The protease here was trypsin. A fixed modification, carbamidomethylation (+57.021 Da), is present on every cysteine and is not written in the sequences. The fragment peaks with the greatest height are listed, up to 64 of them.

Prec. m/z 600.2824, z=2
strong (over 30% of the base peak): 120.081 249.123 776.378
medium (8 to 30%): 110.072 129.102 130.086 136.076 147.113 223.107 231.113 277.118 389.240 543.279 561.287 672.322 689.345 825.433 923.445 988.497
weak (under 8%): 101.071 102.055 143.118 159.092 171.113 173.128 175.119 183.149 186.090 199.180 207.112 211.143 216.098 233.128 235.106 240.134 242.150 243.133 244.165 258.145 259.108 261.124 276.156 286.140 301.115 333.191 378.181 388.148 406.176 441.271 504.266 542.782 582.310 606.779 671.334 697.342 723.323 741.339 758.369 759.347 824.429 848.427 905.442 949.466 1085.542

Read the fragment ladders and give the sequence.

The uncharged mass of the precursor at m/z 600.2824 (2+) is 1198.550 Da.

y ions, from the C-terminus, starting at water plus a proton (19.018):
y1 147.113: +128.095 = K
y2 276.156: +129.043 = E
y3 389.240: +113.084 = L/I
y4 504.266: +115.026 = D
y5 561.287: +57.021 = G
y6 689.345: +128.058 = Q
y7 776.378: +87.033 = S
y8 923.445: +147.067 = F
Final y -> MH+: 276.11 = a gap, perhaps E + F

Putting the steps together: <276.11>FSQGDLEK. This is not a full sequence. L stands for leucine or isoleucine, which have the same mass.

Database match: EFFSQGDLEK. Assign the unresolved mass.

276.11: EF, 276.111 by calculation
Its calculated mass is 1198.551 Da, and the precursor gives 1198.550.

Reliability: secure
What each peak is: Imm-Q at 101.07, a1 at 102.06, Imm-F at 120.08, y1-H2O at 129.10, y1-NH3 at 130.09, y1 at 147.11, internal FS-CO at 207.11, internal SQ at 216.10, internal FS at 235.11, internal LE at 243.13, a2 at 249.12, y2-H2O at 258.15, b2-H2O at 259.11, y2 at 276.16, b2 at 277.12, internal GDL at 286.14, internal QGD at 301.12, internal SQGD at 388.15, y3 at 389.24, b3-H2O at 406.18, y4 at 504.27, y5-H2O at 543.28, y5 at 561.29, y6-H2O at 671.33, y6-NH3 at 672.32, y6 at 689.35, y7-H2O at 758.37, y7-NH3 at 759.35, y7 at 776.38, y8-H2O at 905.44, y8 at 923.45